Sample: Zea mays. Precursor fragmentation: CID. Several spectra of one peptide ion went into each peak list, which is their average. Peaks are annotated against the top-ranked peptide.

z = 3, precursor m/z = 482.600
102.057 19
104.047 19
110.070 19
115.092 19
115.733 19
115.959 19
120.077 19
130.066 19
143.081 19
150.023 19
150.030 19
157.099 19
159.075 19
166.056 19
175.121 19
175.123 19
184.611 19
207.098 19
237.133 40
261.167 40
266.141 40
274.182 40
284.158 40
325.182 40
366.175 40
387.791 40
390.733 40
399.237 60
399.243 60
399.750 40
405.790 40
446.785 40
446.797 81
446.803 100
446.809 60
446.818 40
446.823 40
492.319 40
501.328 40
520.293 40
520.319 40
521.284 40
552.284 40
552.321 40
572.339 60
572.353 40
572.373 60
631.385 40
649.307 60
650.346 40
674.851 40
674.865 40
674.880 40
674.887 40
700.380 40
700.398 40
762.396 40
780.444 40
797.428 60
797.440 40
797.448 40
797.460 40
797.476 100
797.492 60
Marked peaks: E immonium 102.057 | H immonium 110.070 | a_2 157.099 | y_1 175.121 | b_3-H2O 266.141 | y_2 274.182 | b_3 284.158 | internal VHE 366.175 | y_7-NH3^2+ 390.733 | y_7^2+ 399.237 | y_4 501.328 | b_5 520.293 | y_5 572.353 | b_6 649.307 | y_12^2+ 674.865 | y_6 700.398 | y_7-NH3 780.444 | y_7 797.460
Suggested sequence: PSVVHEPQANLVR
Est. probability: 99%
Modifications: none | Monoisotopic mass: 1444.7787 Da | Matched intensity: 27% | Cleavages seen: 9 of 12 | Residues whose order the peaks leave open: S2-V3, V4-H5, N10-L11